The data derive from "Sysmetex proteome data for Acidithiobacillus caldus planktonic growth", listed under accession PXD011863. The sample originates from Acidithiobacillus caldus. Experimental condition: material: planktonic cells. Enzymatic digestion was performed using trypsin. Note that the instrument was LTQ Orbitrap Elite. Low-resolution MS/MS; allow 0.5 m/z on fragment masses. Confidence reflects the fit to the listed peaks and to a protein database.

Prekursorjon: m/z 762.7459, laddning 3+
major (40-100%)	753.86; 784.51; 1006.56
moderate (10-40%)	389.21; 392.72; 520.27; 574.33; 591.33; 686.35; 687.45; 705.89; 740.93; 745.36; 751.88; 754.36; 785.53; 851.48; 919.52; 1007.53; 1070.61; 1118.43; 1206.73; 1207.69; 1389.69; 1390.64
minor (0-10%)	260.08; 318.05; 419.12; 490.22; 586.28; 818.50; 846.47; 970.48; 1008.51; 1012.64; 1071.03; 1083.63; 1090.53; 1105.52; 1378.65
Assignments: 574.33 -> y5 | 784.51 -> y7 +PL | 392.72 -> y7^2 | 1012.64 -> y9 +DL | 1083.63 -> y10 +A | 851.48 -> y15^2 | 586.28 -> b7 | 846.47 -> b9 +FL | 1090.53 -> b11 +DE | 1389.69 -> b14 +IAD | 751.88 -> b15^2 +L | 1070.61 -> b21^2 | 686.35 -> b14-H2O^2 | 818.50 -> a9 | 785.53 -> y7 isotope | 1390.64 -> b14 isotope
Ranking: {"AADGGTLFLDEIADLPLSLQVK": "fairly confident"}
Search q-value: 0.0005
Taxon: Acidithiobacillus caldus
Stretches of unproven order: A1-L7, F8-L9, D10-E11, P16-L17, S18-V21